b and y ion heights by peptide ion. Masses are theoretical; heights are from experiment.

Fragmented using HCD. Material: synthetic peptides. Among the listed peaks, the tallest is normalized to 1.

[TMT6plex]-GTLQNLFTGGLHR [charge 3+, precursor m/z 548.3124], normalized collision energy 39
156.593 | 0.01 "y2++"
175.119 | 0.26 "y1+"
213.135 | 0.01 "y3++"
270.156 | 0.05 "y5++"
287.192 | 0.03 "b1+"
312.178 | 0.08 "y2+"
320.680 | 0.08 "y6++"
388.239 | 0.37 "b2+"
394.214 | 0.02 "y7++"
425.262 | 0.03 "y3+"
482.283 | 0.09 "y4+"
501.323 | 0.70 "b3+"
539.305 | 0.46 "y5+"
629.382 | 0.66 "b4+"
640.353 | 0.85 "y6+"
743.425 | 1.00 "b5+"
787.421 | 0.66 "y7+"
856.509 | 0.16 "b6+"
900.505 | 0.05 "y8+"
1014.548 | 0.07 "y9+"

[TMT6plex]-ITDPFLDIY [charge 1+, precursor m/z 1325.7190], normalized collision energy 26
343.254 | 0.07 "b1+"
444.302 | 0.05 "b2+"
559.329 | 1.00 "b3+"
656.382 | 0.02 "b4+"
767.397 | 0.06 "y6+"
803.450 | 0.14 "b5+"
916.534 | 0.22 "b6+"
983.472 | 0.01 "y8+"
1031.561 | 0.72 "b7+"
1144.645 | 0.42 "b8+"

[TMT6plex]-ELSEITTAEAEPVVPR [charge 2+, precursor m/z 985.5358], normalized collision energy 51
175.119 | 0.46 "y1+"
272.172 | 0.37 "y2+"
359.213 | 1.00 "b1+"
371.240 | 0.05 "y3+"
472.297 | 0.36 "b2+"
484.264 | 0.04 "y9++"
559.329 | 0.36 "b3+"
567.361 | 0.17 "y5+"
688.371 | 0.84 "b4+"
767.441 | 0.02 "y7+"
801.456 | 0.15 "b5+"
902.503 | 0.06 "b6+"
967.521 | 0.03 "y9+"
1003.551 | 0.03 "b7+"
1203.631 | 0.01 "b9+"

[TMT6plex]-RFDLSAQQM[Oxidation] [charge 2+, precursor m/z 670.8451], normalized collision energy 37
166.053 | 0.41 "y1+"
294.112 | 0.08 "y2+"
381.229 | 0.10 "b4++"
386.271 | 0.16 "b1+"
424.745 | 0.41 "b5++"
460.264 | 0.32 "b6++"
524.293 | 1.00 "b7++"
588.322 | 0.43 "b8++"
648.367 | 0.76 "b3+"
761.451 | 0.17 "b4+"
848.483 | 0.41 "b5+"
919.520 | 0.77 "b6+"
1047.578 | 0.74 "b7+"
1175.637 | 0.06 "b8+"

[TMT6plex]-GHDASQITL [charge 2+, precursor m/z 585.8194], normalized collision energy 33
132.102 | 0.06 "y1+"
233.150 | 0.34 "y2+"
305.661 | 0.29 "b4++"
349.177 | 0.19 "b5++"
413.206 | 1.00 "b6++"
424.251 | 0.08 "b2+"
469.748 | 0.21 "b7++"
520.272 | 0.11 "b8++"
539.278 | 0.14 "b3+"
610.315 | 0.23 "b4+"
697.347 | 0.25 "b5+"
825.405 | 0.48 "b6+"
938.489 | 0.14 "b7+"